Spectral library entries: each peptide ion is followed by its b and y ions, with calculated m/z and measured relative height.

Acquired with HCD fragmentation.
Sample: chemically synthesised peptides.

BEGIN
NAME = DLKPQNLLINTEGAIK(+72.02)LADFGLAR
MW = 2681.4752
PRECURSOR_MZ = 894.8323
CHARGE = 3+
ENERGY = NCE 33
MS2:
(175.119 339) (y1+);(229.118 52) (b2+);(246.156 155) (y2+);
(348.687 24) (b6++);(357.213 23) (b3+);(359.240 113) (y3+);
(405.229 32) (b7++);(416.262 185) (y4+);(461.771 13) (b8++);
(518.313 17) (b9++);(531.801 33) (y9++);(563.330 794) (y5+);
(582.325 31) (b5+);(588.343 21) (y10++);(625.859 38) (b11++);
(678.357 392) (y6+);(696.367 91) (b6+);(718.891 31) (b13++);
(749.394 890) (y7+);(809.452 154) (b7+);(824.439 120) (y15++);
(862.478 999) (y8+);(922.536 215) (b8+);(1035.620 202) (b9+);
(1062.594 919) (y9+);(1149.663 74) (b10+);(1175.678 362) (y10+);
(1246.715 69) (y11+);(1303.737 343) (y12+);(1379.753 36) (b12+);
(1432.779 89) (y13+);(1507.812 93) (b14+);(1533.827 89) (y14+);
(1620.896 78) (b15+);(1647.870 66) (y15+)
END

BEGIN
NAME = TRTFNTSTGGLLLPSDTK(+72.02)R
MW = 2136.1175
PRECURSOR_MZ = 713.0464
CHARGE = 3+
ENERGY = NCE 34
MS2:
(175.119 232) (y1+);(388.201 205) (y6++);(444.743 25) (y7++);
(476.283 114) (y3+);(678.342 133) (y5+);(775.394 999) (y6+);
(808.395 70) (b7+);(888.479 204) (y7+);(1001.563 44) (y8+);
(1023.485 214) (b10+);(1136.569 271) (b11+);(1249.654 148) (b12+);
(1362.738 66) (b13+)
END

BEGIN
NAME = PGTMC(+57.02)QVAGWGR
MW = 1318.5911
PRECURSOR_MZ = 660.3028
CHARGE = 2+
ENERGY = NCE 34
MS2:
(155.081 332) (b2+);(175.119 241) (y1+);(232.140 167) (y2+);
(256.129 551) (b3+);(387.170 74) (b4+);(418.220 88) (y3+);
(467.222 53) (y8++);(475.241 390) (y4+);(546.278 708) (y5+);
(547.200 46) (b5+);(645.347 463) (y6+);(675.259 91) (b6+);
(773.405 436) (y7+);(774.327 77) (b7+);(845.364 16) (b8+);
(902.386 30) (b9+);(933.436 999) (y8+);(1064.476 540) (y9+);
(1165.524 299) (y10+);(1222.546 761) (y11+)
END

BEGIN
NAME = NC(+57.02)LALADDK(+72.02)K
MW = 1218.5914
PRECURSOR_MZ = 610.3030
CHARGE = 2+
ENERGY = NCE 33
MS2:
(147.113 138) (y1+);(347.229 601) (y2+);(381.206 9) (y6++);
(462.256 235) (y3+);(577.283 301) (y4+);(648.320 662) (y5+);
(761.404 655) (y6+);(832.441 999) (y7+);(945.525 615) (y8+)
END

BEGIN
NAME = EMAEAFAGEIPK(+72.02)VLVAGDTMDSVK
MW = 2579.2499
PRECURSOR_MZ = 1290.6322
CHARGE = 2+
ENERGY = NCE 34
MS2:
(147.113 300) (y1+);(261.090 116) (b2+);(332.127 243) (b3+);
(333.213 171) (y3+);(532.207 167) (b5+);(680.328 200) (y6+);
(852.377 439) (y8+);(923.414 519) (y9+);(1135.566 493) (y11+);
(1234.635 167) (y12+);(1531.804 999) (y14+);(1830.952 151) (y17+)
END

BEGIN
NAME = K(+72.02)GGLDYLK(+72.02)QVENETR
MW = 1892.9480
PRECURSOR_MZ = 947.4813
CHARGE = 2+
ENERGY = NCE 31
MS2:
(175.119 398) (y1+);(258.145 394) (b2+);(276.167 295) (y2+);
(315.166 999) (b3+);(405.209 156) (y3+);(410.216 48) (b7++);
(519.252 333) (y4+);(543.277 158) (b5+);(574.303 67) (b9++);
(648.295 402) (y5+);(706.341 215) (b6+);(747.363 597) (y6+);
(819.425 170) (b7+);(875.422 810) (y7+);(1019.541 15) (b8+);
(1075.538 785) (y8+);(1188.622 280) (y9+);(1351.685 198) (y10+);
(1375.710 8) (b11+);(1466.712 217) (y11+);(1489.753 14) (b12+);
(1579.796 123) (y12+);(1636.818 24) (y13+);(1693.839 46) (y14+)
END

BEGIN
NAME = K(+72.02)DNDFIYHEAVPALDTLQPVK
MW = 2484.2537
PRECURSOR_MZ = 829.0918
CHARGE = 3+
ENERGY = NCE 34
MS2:
(147.113 560) (y1+);(246.181 82) (y2+);(316.150 278) (b2+);
(343.234 400) (y3+);(471.293 100) (y4+);(541.316 222) (y10++);
(553.251 91) (b8++);(617.772 320) (b9++);(653.291 218) (b10++);
(685.424 137) (y6+);(800.451 161) (y7+);(913.535 225) (y8+);
(968.436 105) (b7+);(984.572 130) (y9+);(1081.625 999) (y10+);
(1143.076 99) (y20++);(1251.731 130) (y12+);(1305.575 230) (b10+);
(1380.773 102) (y13+);(1404.643 279) (b11+)
END

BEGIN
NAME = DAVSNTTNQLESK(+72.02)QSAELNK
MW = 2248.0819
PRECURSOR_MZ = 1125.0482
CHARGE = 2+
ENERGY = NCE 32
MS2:
(147.113 386) (y1+);(187.071 606) (b2+);(261.156 830) (y2+);
(286.140 680) (b3+);(373.172 153) (b4+);(374.240 861) (y3+);
(487.215 38) (b5+);(503.282 741) (y4+);(574.320 471) (y5+);
(588.262 335) (b6+);(661.352 932) (y6+);(689.310 53) (b7+);
(789.410 767) (y7+);(831.421 18) (y14++);(838.392 75) (b15++);
(881.945 81) (y15++);(931.412 231) (b9+);(989.526 580) (y8+);
(1032.016 61) (y18++);(1044.496 142) (b10+);(1051.995 77) (b19++);
(1067.535 50) (y19++);(1076.558 999) (y9+);(1173.538 51) (b11+);
(1205.601 852) (y10+);(1318.685 568) (y11+);(1446.743 99) (y12+);
(1460.686 28) (b13+);(1560.786 320) (y13+);(1588.745 21) (b14+);
(1661.834 127) (y14+);(1762.882 19) (y15+);(1963.957 16) (y17+)
END

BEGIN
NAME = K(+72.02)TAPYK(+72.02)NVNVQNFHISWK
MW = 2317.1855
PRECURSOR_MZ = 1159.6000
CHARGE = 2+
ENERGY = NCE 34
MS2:
(147.113 360) (y1+);(302.171 520) (b2+);(333.192 357) (y2+);
(373.208 814) (b3+);(420.224 999) (y3+);(533.308 434) (y4+);
(670.367 663) (y5+);(817.436 246) (y6+);(931.478 453) (y7+);
(973.500 204) (y15++);(1046.552 101) (b8+);(1059.537 383) (y8+);
(1059.542 383) (y17++);(1158.605 277) (y9+);(1160.595 381) (b9+);
(1272.648 641) (y10+);(1371.717 206) (y11+);(1485.760 564) (y12+);
(1685.876 183) (y13+);(1945.992 196) (y15+)
END

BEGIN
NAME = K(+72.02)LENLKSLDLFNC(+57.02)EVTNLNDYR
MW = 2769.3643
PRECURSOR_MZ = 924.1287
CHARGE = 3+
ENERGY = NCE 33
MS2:
(175.119 909) (y1+);(284.130 155) (y4++);(314.207 999) (b2+);
(338.182 868) (y2+);(557.293 565) (b4+);(670.377 799) (b5+);
(680.336 277) (y5+);(794.379 407) (y6+);(895.427 646) (y7+);
(994.495 321) (y8+)
END

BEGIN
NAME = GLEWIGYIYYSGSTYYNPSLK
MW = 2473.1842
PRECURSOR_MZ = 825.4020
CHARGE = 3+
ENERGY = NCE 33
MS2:
(147.113 999) (y1+);(171.113 520) (b2+);(260.197 178) (y2+);
(347.229 271) (y3+);(444.282 937) (y4+);(486.235 536) (b4+);
(819.404 187) (b7+);(909.933 311) (y15++)
END

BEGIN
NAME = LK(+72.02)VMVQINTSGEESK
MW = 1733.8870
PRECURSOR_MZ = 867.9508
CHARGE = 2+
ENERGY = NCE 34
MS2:
(147.113 122) (y1+);(234.145 53) (y2+);(314.207 999) (b2+);
(413.276 583) (b3+);(492.230 59) (y4+);(544.316 122) (b4+);
(549.251 193) (y5+);(636.284 125) (y6+);(737.331 225) (y7+);
(851.374 316) (y8+);(964.458 283) (y9+);(1092.517 244) (y10+);
(1191.585 342) (y11+);(1322.626 349) (y12+);(1421.694 360) (y13+)
END

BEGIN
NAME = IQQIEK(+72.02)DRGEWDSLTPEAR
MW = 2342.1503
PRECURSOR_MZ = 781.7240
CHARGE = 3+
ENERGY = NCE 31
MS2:
(175.119 731) (y1+);(236.629 22) (y4++);(242.150 999) (b2+);
(246.156 308) (y2+);(370.208 388) (b3+);(472.251 381) (y4+);
(483.293 63) (b4+);(537.764 12) (y9++);(573.299 297) (y5+);
(612.335 31) (b5+);(630.796 13) (y11++);(686.383 155) (y6+);
(708.847 56) (y12++);(766.360 152) (y13++);(773.415 460) (y7+);
(785.878 12) (b12++);(812.451 11) (b6+);(829.394 29) (b13++);
(866.418 264) (y14++);(888.442 72) (y8+);(930.940 684) (y15++);
(936.460 17) (b15++);(987.482 570) (y16++);(1051.511 922) (y17++);
(1074.521 48) (y9+);(1085.027 9) (b18++);(1115.540 100) (y18++);
(1203.564 26) (y10+);(1269.643 58) (b10+)
END